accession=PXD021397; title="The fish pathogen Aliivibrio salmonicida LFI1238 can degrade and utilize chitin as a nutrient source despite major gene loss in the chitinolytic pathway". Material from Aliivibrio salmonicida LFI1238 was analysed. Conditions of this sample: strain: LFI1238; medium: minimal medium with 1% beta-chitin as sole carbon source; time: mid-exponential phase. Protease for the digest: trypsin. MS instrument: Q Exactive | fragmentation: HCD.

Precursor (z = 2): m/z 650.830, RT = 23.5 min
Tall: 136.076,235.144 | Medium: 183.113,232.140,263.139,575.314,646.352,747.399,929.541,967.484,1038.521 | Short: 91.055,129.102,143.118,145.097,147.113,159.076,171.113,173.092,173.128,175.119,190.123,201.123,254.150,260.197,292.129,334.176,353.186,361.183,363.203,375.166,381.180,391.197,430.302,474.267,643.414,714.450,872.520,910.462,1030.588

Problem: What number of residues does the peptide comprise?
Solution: The peptide is 12 residues long.

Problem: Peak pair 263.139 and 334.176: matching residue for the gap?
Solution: They sit 71.037 apart, and that matches alanine (A) (residue mass 71.037).

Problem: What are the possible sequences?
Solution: YVAGYTATLEGR
Confidence: 99%

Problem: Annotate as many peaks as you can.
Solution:
y1: 175.119
y2: 232.140
y3: 361.183
y4: 474.267
y5: 575.314
y6: 646.352
y7: 747.399
y8: 910.462
y9: 967.484
y10: 1038.521
b2: 263.139
b3: 334.176
b4: 391.197
a2: 235.144
a4: 363.203
internal VA-CO: 143.118
internal TA-CO: 145.097
internal VA: 171.113
internal TA: 173.092
internal AGY: 292.129
Imm-Y: 136.076
Probable second peptide in the scan: LSATGGTANVAVLK (2+), giving y1 147.113, b2 201.123, y2 260.197, y4 430.302, y6 643.414, y7 714.450, y9 872.520, y10 929.541, y11 1030.588